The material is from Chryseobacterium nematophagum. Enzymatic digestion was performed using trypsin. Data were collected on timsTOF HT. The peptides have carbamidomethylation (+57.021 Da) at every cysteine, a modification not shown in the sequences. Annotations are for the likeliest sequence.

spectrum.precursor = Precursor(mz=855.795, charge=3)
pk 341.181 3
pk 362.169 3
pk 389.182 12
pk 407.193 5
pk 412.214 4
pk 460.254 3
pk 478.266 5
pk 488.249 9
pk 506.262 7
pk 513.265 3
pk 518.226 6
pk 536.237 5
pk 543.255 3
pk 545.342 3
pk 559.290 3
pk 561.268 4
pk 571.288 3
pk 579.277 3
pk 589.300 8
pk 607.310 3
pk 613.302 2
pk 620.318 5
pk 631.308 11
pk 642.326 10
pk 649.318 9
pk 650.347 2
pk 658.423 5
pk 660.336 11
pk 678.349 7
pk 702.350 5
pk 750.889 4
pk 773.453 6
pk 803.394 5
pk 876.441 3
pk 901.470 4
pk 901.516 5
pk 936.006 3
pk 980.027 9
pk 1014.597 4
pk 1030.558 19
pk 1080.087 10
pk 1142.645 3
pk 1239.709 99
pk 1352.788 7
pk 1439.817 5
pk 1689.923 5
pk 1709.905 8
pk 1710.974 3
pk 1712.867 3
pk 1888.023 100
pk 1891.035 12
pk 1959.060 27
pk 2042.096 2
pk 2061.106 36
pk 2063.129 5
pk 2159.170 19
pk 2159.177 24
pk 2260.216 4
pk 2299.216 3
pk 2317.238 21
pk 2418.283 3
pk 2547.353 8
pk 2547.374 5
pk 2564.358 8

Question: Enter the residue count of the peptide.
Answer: Residue count: 24.

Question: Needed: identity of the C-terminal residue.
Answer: Residue: arginine (R).

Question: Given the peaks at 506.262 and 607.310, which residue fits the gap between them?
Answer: They sit 101.048 apart, and that matches threonine (T) (residue mass 101.048).

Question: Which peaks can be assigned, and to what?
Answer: 545.342 = y4, 658.423 = y5, 773.453 = y6, 901.516 = y7, 1014.597 = y8, 1142.645 = y10, 1239.709 = y11, 1352.788 = y12, 1439.817 = y13, 1689.923 = y15, 1888.023 = y17, 1959.060 = y18, 980.027 = y18^2, 1030.558 = y19^2, 2159.170 = y20, 1080.087 = y20^2, 2260.216 = y21, 2317.238 = y22, 2418.283 = y23, 407.193 = b4, 506.262 = b5, 607.310 = b6, 678.349 = b7, 876.441 = b9, 936.006 = y17-NH3^2, 2042.096 = y19-H2O, 2299.216 = y22-H2O, 389.182 = b4-H2O, 488.249 = b5-H2O, 589.300 = b6-H2O, 660.336 = b7-H2O, 478.266 = a5, 650.347 = a7, 362.169 = internal PTY, 536.237 = internal PTYSS, 649.318 = internal PTYSSI

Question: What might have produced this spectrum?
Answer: FTGTVTAPTYSSIPGALQDILKER
Certainty: 0.99

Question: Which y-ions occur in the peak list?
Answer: y4, y5, y6, y7, y8, y10, y11, y12, y13, y15, y17, y18, y19, y20, y21, y22 and y23.

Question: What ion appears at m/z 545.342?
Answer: The peak at m/z 545.342 is the ion y4, which here means the last 4 residues (LKER), charge 1+.

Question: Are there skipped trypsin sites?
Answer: The enzyme failed to cut after K22, giving a count of 1.